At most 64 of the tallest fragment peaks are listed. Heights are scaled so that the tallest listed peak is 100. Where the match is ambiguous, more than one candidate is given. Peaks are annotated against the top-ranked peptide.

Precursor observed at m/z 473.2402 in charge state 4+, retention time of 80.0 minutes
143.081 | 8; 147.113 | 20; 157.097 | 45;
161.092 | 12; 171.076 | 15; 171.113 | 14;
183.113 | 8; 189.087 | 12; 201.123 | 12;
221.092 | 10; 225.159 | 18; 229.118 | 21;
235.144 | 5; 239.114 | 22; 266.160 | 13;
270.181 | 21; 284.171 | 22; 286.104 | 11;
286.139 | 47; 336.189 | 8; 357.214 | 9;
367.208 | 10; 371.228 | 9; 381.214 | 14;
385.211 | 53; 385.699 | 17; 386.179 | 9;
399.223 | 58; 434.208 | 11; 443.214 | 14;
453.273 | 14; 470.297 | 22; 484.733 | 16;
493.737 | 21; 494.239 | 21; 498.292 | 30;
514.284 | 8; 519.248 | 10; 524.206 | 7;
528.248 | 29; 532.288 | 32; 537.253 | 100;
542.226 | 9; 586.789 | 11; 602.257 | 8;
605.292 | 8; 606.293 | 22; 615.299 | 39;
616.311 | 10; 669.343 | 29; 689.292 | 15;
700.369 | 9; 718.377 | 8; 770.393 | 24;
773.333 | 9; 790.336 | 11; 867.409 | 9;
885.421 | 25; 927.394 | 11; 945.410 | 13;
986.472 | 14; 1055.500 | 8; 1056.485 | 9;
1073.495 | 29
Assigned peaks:
- y1+, 147.113
- y2+, 284.171
- y4+, 532.288
- y5+, 669.343
- y6+, 770.393
- y6++, 385.699
- y7+, 885.421
- y7++, 443.214
- y8+, 986.472
- y8++, 493.737
- y9+, 1073.495
- y9++, 537.253
- y10++, 586.789
- y11++, 615.299
- b2+, 171.113
- b3+, 270.181
- b4+, 399.223
- b5+, 498.292
- b7+, 718.377
- y2-H2O+, 266.160
- y3-H2O+, 367.208
- y7-H2O+, 867.409
- y7-H2O++, 434.208
- y8-H2O++, 484.733
- y9-H2O++, 528.248
- y11-H2O++, 606.293
- b4-H2O+, 381.214
- b7-H2O+, 700.369
- a4+, 371.228
- a5+, 470.297
- int GV, 157.097
- int ST-CO, 161.092
- int ST-H2O, 171.076
- int ST, 189.087
- int VE-CO, 201.123
- int YG, 221.092
- int VE, 229.118
- int TH, 239.114
- int GVE, 286.139
- int THF, 386.179
- y8++ iso1, 494.239
Possible peptides:
1) IGVEVYGVSTDTHFTHK (prob. 0.50)
2) LGVEVYGVSTDTHFTHK (prob. 0.50)
These differ only by I and L, which have the same mass.
Measured neutral mass: 1888.932 Da

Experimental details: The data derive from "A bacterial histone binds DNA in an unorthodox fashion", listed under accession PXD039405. Sample details: organism: Bdellovibrio bacteriovorus; material: cells; extract: whole cell extract; method: Q Exactive, HCD, 120 min gradient. Proteolytic enzyme: trypsin. How were the ions fragmented? By HCD.